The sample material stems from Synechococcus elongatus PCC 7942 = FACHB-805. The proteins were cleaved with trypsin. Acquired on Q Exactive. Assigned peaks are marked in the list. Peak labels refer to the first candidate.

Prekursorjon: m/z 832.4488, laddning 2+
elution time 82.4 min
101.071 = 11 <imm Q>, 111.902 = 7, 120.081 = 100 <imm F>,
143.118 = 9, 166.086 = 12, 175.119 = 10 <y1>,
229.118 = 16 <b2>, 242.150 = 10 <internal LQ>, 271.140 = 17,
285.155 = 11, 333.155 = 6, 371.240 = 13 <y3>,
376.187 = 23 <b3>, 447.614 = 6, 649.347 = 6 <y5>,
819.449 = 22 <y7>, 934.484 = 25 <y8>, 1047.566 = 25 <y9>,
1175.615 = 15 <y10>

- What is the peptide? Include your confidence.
  LDFLQLDAVFMPVR (confidence 99%)

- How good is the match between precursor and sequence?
  Expected m/z 832.4475; deviation +1.6 ppm.

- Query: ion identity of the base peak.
  That's imm F at m/z 120.081, in other words the immonium ion of phenylalanine.

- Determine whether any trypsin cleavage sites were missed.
  Zero.